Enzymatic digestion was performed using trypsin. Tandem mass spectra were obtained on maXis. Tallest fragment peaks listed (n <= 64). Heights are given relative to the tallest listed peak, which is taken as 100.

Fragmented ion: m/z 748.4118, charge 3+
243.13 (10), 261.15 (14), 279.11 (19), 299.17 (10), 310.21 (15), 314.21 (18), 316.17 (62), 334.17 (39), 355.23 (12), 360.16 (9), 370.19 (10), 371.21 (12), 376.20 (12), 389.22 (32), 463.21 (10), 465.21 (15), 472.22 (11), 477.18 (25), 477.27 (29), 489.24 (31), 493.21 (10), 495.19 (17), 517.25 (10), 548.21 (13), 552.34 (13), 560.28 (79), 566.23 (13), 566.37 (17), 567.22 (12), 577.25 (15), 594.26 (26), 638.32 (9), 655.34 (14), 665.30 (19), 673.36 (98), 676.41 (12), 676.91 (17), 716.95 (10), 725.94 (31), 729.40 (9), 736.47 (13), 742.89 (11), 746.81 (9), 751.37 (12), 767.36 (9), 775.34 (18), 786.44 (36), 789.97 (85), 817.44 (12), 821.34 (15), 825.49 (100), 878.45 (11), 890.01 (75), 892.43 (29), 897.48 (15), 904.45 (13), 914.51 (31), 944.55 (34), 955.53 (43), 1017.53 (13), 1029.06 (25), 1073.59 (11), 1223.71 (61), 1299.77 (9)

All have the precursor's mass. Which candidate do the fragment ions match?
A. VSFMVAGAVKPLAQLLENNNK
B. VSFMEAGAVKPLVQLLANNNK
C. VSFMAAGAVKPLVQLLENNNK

Candidate B. b and y ions that find a matching peak: 7 for A, 20 for B and 7 for C.

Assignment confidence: 99%
Annotated peaks: 261.15 (y2), 279.11 (int(FM)), 310.21 (int(PLV)), 316.17 (b3-H2O), 334.17 (b3), 355.23 (int(QLL)), 465.21 (b4), 472.22 (y4-NH3), 489.24 (y4), 495.19 (int(SFME)), 560.28 (y5), 594.26 (b5), 665.30 (b6), 673.36 (y6), 676.41 (y12^2), 676.91 (y12^2+i), 725.94 (y13^2), 729.40 (b14^2), 775.34 (b8-H2O), 786.44 (y7), 789.97 (y15^2), 825.49 (y16^2), 890.01 (y17^2), 892.43 (b9), 897.48 (y8-NH3), 914.51 (y8), 955.53 (y18^2), 1029.06 (y19^2), 1223.71 (y11)